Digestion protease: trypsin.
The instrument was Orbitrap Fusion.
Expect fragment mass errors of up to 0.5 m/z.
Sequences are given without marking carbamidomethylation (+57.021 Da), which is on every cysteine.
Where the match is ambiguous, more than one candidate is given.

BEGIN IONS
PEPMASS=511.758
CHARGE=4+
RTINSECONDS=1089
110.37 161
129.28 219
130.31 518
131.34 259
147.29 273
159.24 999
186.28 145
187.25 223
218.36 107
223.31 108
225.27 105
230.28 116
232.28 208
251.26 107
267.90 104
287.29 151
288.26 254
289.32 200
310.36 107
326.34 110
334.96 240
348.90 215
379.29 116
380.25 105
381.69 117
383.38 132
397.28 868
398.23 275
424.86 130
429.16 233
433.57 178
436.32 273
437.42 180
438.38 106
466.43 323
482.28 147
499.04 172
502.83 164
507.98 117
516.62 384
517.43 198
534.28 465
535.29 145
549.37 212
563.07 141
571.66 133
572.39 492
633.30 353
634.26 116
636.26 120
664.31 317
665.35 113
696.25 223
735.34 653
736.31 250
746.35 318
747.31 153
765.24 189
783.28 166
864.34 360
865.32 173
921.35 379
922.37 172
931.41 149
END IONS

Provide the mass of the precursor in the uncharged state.
2043.003 Da, calculated as (m/z − 1.00728) × 4.

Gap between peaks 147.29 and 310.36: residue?
The peaks are 163.07 apart, matching tyrosine (Y) with residue mass 163.06.

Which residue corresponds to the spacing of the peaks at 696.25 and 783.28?
Spacing 87.03 -> serine (S), residue mass 87.03.

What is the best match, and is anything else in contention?
CVHIWSTQTGQLVHSYK (almost certain)

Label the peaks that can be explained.
147.29 = y1 | 159.24 = imm(W) | 267.90 = y4(2+) | 310.36 = y2 | 348.90 = b5(2+) | 379.29 = y3-H2O or b3-H2O | 397.28 = y3 or b3 | 466.43 = y8(2+) | 516.62 = y9(2+) | 534.28 = y4 | 535.29 = y4 isotope | 633.30 = y5 | 634.26 = y5 isotope | 696.25 = b5 | 746.35 = y6 | 747.31 = y6 isotope | 783.28 = b6 | 931.41 = y8

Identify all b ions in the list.
b5 and b6.

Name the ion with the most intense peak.
The identity of the m/z 159.24 peak is imm(W): the immonium ion of tryptophan.

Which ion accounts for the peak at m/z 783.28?
You are looking at b6 at m/z 783.28, which corresponds to the first 6 residues (CVHIWS), charge 1+.

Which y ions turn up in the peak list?
y1, y2, y4, y5, y6, y8 and y9.